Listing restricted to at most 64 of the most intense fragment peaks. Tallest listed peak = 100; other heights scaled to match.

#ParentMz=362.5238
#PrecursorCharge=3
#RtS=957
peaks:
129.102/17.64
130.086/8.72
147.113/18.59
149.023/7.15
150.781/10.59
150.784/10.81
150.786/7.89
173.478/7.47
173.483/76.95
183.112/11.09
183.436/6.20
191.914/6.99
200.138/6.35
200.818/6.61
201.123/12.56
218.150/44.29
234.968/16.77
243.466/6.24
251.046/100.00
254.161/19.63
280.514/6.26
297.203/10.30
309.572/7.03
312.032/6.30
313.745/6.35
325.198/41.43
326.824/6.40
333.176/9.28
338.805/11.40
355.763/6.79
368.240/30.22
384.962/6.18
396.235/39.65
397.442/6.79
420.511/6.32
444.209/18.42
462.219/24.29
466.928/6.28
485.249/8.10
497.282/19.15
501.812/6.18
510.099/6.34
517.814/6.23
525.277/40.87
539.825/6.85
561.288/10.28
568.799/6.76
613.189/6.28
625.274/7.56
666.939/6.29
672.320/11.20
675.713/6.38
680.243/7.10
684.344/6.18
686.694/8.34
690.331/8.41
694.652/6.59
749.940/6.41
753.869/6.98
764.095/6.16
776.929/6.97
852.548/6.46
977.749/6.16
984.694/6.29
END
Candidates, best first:
1) RPAAEVEDAK, firm, 99%
Modified residues: none
Chemical formula: C45H76N14O17
Theoretical neutral mass: 1084.5513 Da
Bonds covered: 8 of 9
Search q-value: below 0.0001
From protein: Fe-assimilating protein 1 (h43, Q9LD42)
Organism: Chlamydomonas reinhardtii
Peak annotations: y1+ 147.113, y2+ 218.150, y3+ 333.176, y4+ 462.219, y5+ 561.288, y6+ 690.331, b2+ 254.161, b3+ 325.198, b4+ 396.235, b5+ 525.277, y1-H2O+ 129.102, y1-NH3+ 130.086, y2-H2O+ 200.138, y2-NH3+ 201.123, y4-H2O+ 444.209, y6-H2O+ 672.320, a3+ 297.203, a4+ 368.240, a5+ 497.282

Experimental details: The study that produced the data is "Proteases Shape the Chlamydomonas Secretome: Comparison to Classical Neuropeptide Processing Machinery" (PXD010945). Sample species: Chlamydomonas reinhardtii. The peptides come from proteins digested with trypsin. Acquisition details: instrument Orbitrap Fusion, fragmentation HCD.